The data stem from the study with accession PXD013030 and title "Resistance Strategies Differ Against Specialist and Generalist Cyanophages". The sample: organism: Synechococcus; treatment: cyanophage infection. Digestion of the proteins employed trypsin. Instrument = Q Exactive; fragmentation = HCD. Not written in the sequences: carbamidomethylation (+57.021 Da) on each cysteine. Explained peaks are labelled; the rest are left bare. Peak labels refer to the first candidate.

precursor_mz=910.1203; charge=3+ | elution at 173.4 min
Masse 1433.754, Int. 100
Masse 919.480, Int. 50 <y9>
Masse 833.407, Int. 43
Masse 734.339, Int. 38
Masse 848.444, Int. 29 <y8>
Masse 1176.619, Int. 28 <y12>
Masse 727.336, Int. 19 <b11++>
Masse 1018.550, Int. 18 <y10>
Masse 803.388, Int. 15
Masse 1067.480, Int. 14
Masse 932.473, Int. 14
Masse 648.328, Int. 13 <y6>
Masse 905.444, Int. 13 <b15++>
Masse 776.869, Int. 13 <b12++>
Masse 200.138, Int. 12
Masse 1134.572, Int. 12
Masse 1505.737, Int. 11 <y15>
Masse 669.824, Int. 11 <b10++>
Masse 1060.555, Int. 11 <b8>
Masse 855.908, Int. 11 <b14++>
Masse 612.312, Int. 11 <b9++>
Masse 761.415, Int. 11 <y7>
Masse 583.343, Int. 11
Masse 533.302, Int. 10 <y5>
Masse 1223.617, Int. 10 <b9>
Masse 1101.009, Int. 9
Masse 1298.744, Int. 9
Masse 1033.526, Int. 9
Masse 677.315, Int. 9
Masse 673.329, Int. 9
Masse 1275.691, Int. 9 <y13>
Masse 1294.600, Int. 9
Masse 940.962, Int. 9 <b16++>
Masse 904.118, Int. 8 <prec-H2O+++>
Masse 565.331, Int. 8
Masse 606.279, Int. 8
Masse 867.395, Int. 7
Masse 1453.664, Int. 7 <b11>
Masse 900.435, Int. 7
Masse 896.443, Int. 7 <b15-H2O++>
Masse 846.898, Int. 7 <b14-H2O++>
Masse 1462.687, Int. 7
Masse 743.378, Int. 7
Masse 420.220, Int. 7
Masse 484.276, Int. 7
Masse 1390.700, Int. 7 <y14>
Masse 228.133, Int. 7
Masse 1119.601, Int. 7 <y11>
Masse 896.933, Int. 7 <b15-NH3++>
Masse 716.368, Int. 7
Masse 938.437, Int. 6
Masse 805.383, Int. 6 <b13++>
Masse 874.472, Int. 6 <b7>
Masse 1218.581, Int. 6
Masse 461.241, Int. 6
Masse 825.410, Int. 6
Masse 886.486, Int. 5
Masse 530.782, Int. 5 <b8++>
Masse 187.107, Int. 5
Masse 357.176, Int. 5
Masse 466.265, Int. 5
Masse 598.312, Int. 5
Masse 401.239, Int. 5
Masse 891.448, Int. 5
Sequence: IKRPESYWYN(+0.98)DVGTVASIDTSGIR
Assignment confidence: near certain
Mods: deamidation on N10 | Chemical formula: C121H186N32O40 | Error: -4.2 ppm | Intensity explained: 44% | Bonds covered: 13 of 23